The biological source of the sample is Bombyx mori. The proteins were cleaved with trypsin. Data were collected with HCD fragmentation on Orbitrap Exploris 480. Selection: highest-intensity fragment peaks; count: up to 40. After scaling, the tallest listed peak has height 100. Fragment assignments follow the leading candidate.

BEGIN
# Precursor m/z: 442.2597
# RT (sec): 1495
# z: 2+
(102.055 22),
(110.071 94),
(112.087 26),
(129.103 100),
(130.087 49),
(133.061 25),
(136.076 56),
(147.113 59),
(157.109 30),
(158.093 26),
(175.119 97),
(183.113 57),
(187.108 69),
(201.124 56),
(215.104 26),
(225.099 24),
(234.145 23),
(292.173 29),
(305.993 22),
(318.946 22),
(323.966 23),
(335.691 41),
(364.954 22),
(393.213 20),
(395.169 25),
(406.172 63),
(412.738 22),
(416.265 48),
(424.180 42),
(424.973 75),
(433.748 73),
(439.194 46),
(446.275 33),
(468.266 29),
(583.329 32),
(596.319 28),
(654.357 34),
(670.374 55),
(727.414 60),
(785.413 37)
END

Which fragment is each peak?
* 175.119 = y1
* 433.748 = precursor-NH3^2
* 727.414 = y6
* 416.265 = y3
* 157.109 = y1-H2O
* 596.319 = b5
* 158.093 = y1-NH3
* 112.087 = immonium R-NH3

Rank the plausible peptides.
RPVDQIR 0.90

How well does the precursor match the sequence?
Calculated m/z: 442.2591; error: +1.5 ppm.

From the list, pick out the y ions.
y1, y3 and y6.

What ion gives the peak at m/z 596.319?
The ion b5 gives the peak at m/z 596.319; it corresponds to the first 5 residues (RPVDQ), charge 1+.

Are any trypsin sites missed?
None were missed.